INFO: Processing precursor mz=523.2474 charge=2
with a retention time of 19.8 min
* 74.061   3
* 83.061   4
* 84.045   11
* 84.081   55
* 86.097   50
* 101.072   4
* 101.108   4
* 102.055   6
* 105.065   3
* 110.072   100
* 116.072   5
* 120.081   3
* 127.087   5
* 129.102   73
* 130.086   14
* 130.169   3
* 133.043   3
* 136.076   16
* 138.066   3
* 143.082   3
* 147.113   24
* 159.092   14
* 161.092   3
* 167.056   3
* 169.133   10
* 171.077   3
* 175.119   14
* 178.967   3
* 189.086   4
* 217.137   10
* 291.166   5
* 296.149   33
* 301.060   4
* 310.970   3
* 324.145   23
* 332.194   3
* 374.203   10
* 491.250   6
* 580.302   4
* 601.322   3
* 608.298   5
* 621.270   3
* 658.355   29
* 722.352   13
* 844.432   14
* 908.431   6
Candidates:
- HWGGGIM[Oxidation]GSK (99%)
Elemental formula: C45H68N14O13S
Error: -0.8 ppm
Explained intensity: 78%
Species: Dreissena polymorpha
Peak assignments: 110.072: Imm-H | 129.102: y1-H2O | 84.081: Imm-K-NH3 | 86.097: Imm-L/I | 296.149: a2 | 658.355: y8-CH4SO | 147.113: y1 | 324.145: b2 | 844.432: y9-CH4SO | 130.086: y1-NH3 | 159.092: Imm-W | 722.352: y8 | 374.203: y4-CH4SO | 491.250: prec-CH4SO 2+ | 908.431: y9 | 608.298: b6 | 291.166: y3 | 580.302: a6 | 101.108: Imm-K

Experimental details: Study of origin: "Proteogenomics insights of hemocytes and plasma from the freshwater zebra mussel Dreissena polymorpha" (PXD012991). The sample was prepared from Dreissena polymorpha. The proteins had been digested by trypsin. Instrument used: Q Exactive.